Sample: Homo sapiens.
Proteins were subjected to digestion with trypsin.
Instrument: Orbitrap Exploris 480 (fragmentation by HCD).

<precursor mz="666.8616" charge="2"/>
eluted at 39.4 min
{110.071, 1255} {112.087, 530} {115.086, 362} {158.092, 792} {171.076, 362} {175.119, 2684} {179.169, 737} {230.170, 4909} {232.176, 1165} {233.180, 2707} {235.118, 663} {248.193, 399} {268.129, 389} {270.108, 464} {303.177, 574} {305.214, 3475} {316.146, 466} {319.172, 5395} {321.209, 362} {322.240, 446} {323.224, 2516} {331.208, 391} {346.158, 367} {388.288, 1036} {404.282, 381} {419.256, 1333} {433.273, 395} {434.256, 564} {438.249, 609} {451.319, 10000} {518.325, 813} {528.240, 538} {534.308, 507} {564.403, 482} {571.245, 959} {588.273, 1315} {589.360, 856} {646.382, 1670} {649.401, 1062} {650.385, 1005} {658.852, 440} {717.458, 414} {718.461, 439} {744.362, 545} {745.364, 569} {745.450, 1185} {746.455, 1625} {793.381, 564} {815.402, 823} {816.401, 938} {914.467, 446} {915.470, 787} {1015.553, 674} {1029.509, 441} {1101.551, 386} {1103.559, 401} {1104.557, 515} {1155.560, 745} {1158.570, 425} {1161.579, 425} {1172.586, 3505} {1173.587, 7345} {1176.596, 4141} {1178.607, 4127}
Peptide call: [TMTpro]-NVAGVPGDSGR
Confidence in the match: confident
Mods: a TMTpro tag on the N-terminus | Bonds covered: 7 of 10 | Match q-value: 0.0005 | Protein: Hexokinase-3 (HK3, P52790) | Location: 698-708 | Neutral mass: 1331.709 Da
Assigned peaks:
{110.071, 1255} [?] {112.087, 530} [imm(R-NH3)] {115.086, 362} [?] {158.092, 792} [y1-NH3] {171.076, 362} [?] {175.119, 2684} [y1] {179.169, 737} [?] {230.170, 4909} [?] {232.176, 1165} [?] {233.180, 2707} [?] {235.118, 663} [?] {248.193, 399} [?] {268.129, 389} [?] {270.108, 464} [int PGD] {303.177, 574} [?] {305.214, 3475} [whole tag] {316.146, 466} [?] {319.172, 5395} [y3] {321.209, 362} [?] {322.240, 446} [?] {323.224, 2516} [?] {331.208, 391} [?] {346.158, 367} [?] {388.288, 1036} [?] {404.282, 381} [?] {419.256, 1333} [b1] {433.273, 395} [?] {434.256, 564} [?] {438.249, 609} [?] {451.319, 10000} [?] {518.325, 813} [b2] {528.240, 538} [?] {534.308, 507} [?] {564.403, 482} [?] {571.245, 959} [y6-NH3] {588.273, 1315} [y6] {589.360, 856} [b3] {646.382, 1670} [b4] {649.401, 1062} [?] {650.385, 1005} [?] {658.852, 440} [?] {717.458, 414} [a5] {718.461, 439} [?] {744.362, 545} [y8] {745.364, 569} [?] {745.450, 1185} [b5] {746.455, 1625} [?] {793.381, 564} [?] {815.402, 823} [y9] {816.401, 938} [?] {914.467, 446} [y10] {915.470, 787} [?] {1015.553, 674} [?] {1029.509, 441} [?] {1101.551, 386} [?] {1103.559, 401} [?] {1104.557, 515} [?] {1155.560, 745} [?] {1158.570, 425} [?] {1161.579, 425} [?] {1172.586, 3505} [?] {1173.587, 7345} [?] {1176.596, 4141} [?] {1178.607, 4127} [?]